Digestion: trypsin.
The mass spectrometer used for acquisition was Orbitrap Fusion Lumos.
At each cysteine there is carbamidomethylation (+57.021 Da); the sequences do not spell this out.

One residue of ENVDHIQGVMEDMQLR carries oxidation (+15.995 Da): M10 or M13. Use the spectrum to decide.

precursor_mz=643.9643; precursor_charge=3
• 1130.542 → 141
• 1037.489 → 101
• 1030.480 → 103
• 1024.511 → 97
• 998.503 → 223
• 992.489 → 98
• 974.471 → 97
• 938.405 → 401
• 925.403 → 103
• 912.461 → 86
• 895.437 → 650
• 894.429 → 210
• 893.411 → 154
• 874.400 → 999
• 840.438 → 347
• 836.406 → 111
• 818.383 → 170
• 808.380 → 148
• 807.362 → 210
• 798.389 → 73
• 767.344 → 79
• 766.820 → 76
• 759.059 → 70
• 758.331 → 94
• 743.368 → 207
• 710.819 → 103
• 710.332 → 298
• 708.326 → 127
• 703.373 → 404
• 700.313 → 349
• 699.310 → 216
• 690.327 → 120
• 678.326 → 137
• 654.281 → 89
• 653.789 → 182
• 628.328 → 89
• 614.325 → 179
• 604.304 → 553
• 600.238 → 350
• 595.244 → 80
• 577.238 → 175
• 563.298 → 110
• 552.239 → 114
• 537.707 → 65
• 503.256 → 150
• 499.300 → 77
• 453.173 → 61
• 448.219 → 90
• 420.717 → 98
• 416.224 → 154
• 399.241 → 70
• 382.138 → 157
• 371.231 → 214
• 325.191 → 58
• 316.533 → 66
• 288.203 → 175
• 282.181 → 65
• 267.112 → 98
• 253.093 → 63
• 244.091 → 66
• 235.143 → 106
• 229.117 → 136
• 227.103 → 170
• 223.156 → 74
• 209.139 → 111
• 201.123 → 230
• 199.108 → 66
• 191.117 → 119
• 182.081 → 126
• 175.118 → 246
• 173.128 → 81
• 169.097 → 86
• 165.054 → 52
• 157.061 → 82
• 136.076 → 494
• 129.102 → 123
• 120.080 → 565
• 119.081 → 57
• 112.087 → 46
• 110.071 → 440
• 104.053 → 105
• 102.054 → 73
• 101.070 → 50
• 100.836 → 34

For y4 at 563.298, y5 at 678.326 and y6 at 807.362, M13 gives a match and placement on M10 gives none. The modification is placed on M13, which gives ENVDHIQGVMEDM[Oxidation]QLR.

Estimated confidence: 99%
Peak labels:
y1 175.118
y2 288.203
y4 563.298
y5 678.326
y6 807.362
y7 938.405
y8 1037.489
b2 244.091
b5 595.244
b6 708.326
b7 836.406
b8 893.411
b9 992.489
y3-NH3 399.241
y4-CH4SO 499.300
y5-CH4SO 614.325
y6-CH4SO 743.368
b5-H2O 577.238
b6-H2O 690.327
b7-H2O 818.383
b9-H2O 974.471
a1 102.054
immonium Q 101.070
immonium M 104.053
immonium H 110.071
immonium R-NH3 112.087